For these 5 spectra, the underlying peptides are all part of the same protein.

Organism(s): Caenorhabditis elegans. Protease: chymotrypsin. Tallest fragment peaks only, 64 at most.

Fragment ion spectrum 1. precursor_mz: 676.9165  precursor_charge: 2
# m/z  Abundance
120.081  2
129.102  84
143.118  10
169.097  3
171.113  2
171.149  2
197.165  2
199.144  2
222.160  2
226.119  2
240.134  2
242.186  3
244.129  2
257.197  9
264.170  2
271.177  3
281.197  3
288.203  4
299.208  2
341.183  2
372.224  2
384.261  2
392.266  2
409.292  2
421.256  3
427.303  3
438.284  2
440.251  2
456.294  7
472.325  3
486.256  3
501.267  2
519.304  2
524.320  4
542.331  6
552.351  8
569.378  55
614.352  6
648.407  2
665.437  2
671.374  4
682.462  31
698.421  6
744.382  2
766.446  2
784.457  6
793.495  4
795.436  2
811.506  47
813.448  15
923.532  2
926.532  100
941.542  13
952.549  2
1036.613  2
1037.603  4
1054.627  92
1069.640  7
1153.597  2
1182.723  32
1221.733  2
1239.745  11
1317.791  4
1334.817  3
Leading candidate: GLKKDELPAIRL, probability 99%
Explained peaks:
a2 143.118
internal-PA 169.097
b2 171.113
internal-LK 242.186
internal-KD 244.129
internal-KK 257.197
y2-NH3 271.177
b3-H2O 281.197
y2 288.203
b3 299.208
internal-KKD 372.224
y3-NH3 384.261
b4-H2O 409.292
b4 427.303
internal-PAIR 438.284
y4 472.325
internal-KDEL 486.256
internal-KKDE 501.267
y9-NH3++ 519.304
b5-H2O 524.320
b5 542.331
y5-NH3 552.351
y5 569.378
y11++ 648.407
y6-NH3 665.437
b6 671.374
y6 682.462
b7-H2O 766.446
b7 784.457
y7-H2O 793.495
y7 811.506
y8 926.532
b9 952.549
y9-H2O 1036.613
y9-NH3 1037.603
y9 1054.627
y10 1182.723
b11 1221.733

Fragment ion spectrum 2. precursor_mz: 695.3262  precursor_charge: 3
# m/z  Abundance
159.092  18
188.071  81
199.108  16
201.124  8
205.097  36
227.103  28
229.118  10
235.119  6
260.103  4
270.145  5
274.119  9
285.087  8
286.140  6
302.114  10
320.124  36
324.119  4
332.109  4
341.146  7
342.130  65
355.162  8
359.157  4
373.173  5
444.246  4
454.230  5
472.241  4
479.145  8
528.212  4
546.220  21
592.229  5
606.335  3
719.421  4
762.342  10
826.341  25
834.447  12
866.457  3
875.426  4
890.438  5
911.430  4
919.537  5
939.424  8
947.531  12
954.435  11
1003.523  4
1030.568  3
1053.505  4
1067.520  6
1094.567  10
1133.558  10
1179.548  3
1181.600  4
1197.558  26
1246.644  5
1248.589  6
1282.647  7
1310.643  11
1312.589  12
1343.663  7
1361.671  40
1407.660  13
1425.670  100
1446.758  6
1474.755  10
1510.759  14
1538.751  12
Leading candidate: LDGSVKPHLM[Oxidation]SEDIPEDW, probability 99%
Explained peaks:
immonium W 159.092
internal-PE-CO 199.108
a2 201.124
y1 205.097
internal-PE 227.103
b2 229.118
internal-PH 235.119
b3 286.140
y2-H2O 302.114
y2 320.124
internal-PED-H2O 324.119
internal-SED 332.109
internal-PED 342.130
b4-H2O 355.162
internal-DGSV 359.157
b4 373.173
a5 444.246
b5-H2O 454.230
b5 472.241
internal-M[Oxidation]SED 479.145
y4-H2O 528.212
y4 546.220
b8 834.447
a9 919.537
b9 947.531
b10-CH4SO 1030.568
b10 1094.567
b11 1181.600
b12-CH4SO 1246.644
a12 1282.647
b12 1310.643
b13-CH4SO 1361.671
b13-H2O 1407.660
b13 1425.670
b14-CH4SO 1474.755
a14 1510.759
b14 1538.751

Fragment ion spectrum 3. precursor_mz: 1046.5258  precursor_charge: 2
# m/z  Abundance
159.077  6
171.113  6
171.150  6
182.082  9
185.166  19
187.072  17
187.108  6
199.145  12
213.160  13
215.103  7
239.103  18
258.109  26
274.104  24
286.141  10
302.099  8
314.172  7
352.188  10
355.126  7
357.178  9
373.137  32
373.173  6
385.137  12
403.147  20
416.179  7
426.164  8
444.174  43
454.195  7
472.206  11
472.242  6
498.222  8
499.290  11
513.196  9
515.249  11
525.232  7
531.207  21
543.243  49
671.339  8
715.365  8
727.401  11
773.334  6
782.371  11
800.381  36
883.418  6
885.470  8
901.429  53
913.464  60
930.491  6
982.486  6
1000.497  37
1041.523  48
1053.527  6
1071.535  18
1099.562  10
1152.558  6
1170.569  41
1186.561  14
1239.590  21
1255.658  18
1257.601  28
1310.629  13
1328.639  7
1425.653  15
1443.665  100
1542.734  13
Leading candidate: ADADAVKELQESADVVVIGY, probability 99%
Explained peaks:
a2 159.077
internal-AV 171.113
internal-VV-CO 171.150
y1 182.082
internal-VI-CO 185.166
b2 187.072
internal-DV-CO 187.108
internal-VV 199.145
internal-VI 213.160
internal-DV 215.103
y2 239.103
b3 258.109
internal-SAD 274.104
internal-DAV 286.141
internal-DAD 302.099
internal-DVV 314.172
y3 352.188
b4-H2O 355.126
internal-ADAV 357.178
b4 373.137
internal-SADV 373.173
internal-ESAD 403.147
a5 416.179
b5-H2O 426.164
b5 444.174
internal-KELQ 499.290
a6 515.249
b6-H2O 525.232
b6 543.243
b7 671.339
b8-H2O 782.371
b8 800.381
a9 885.470
b9 913.464
b10 1041.523
b11-H2O 1152.558
b11 1170.569
b12-H2O 1239.590
b12 1257.601
b13-H2O 1310.629
b13 1328.639
b14-H2O 1425.653
b14 1443.665
b15 1542.734

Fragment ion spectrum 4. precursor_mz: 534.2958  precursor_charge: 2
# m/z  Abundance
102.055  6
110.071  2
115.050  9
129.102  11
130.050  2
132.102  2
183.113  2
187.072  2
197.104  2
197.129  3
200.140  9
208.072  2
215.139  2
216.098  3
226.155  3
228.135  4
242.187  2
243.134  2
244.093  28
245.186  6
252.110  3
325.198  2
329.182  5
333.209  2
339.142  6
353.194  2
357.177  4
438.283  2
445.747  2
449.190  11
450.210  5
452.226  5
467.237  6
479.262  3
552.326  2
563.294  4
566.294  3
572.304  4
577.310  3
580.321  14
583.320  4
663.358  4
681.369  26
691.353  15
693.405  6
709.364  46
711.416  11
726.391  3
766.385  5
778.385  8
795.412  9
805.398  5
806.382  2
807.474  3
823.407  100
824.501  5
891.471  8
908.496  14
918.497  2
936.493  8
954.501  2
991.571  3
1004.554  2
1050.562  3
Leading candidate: GGEIKSHNLL, probability 99%
Explained peaks:
immonium E 102.055
immonium H 110.071
b2 115.050
y1 132.102
internal-GE 187.072
internal-NL-CO 200.140
internal-EI-CO 215.139
a3 216.098
internal-NL 228.135
internal-IK 242.187
internal-EI 243.134
b3 244.093
y2 245.186
internal-HN 252.110
a4 329.182
internal-SHN 339.142
internal-KSH 353.194
b4 357.177
internal-SHNL 452.226
internal-KSHN 467.237
y4-NH3 479.262
y5-NH3 566.294
b6 572.304
y5 583.320
a7 681.369
b7-H2O 691.353
y6-H2O 693.405
b7 709.364
y6 711.416
a8 795.412
b8-H2O 805.398
b8-NH3 806.382
y7-NH3 807.474
b8 823.407
y7 824.501
a9 908.496
b9 936.493

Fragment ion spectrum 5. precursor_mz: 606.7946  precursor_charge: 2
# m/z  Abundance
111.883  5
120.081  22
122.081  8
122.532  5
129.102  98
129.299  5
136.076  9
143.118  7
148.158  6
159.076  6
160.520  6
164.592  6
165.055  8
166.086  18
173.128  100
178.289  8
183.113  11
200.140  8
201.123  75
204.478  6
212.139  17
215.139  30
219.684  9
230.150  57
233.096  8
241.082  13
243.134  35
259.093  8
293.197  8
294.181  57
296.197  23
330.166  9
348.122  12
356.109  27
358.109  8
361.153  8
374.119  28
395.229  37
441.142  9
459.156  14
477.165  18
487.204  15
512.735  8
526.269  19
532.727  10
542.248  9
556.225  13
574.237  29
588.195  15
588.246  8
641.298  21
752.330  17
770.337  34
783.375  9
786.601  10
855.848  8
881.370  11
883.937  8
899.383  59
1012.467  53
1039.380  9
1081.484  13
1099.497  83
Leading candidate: ISLEEDMTKF, probability 99%
Explained peaks:
immonium F 120.081
y1 166.086
a2 173.128
b2-H2O 183.113
b2 201.123
internal-TK-H2O 212.139
internal-LE-CO 215.139
internal-TK 230.150
internal-MT 233.096
internal-EE-H2O 241.082
internal-LE 243.134
internal-EE 259.093
y2 294.181
b3-H2O 296.197
internal-SLE 330.166
internal-DMT 348.122
internal-EED-H2O 356.109
internal-EED 374.119
y3 395.229
internal-EDMT 477.165
internal-LEED 487.204
y4 526.269
y5 641.298
y6-H2O 752.330
y6 770.337
y7-H2O 881.370
y7 899.383
y8 1012.467
y9-H2O 1081.484
y9 1099.497

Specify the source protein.
Protein disulfide-isomerase 2 (pdi-2, Q17770).

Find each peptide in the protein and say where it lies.
ADADAVKELQESADVVVIGY (137-156), GGEIKSHNLL (246-255), GLKKDELPAIRL (302-313), ISLEEDMTKF (314-323), LDGSVKPHLMSEDIPEDW (343-360).

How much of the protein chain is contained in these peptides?
Out of 493 residues, 70; that is 14%.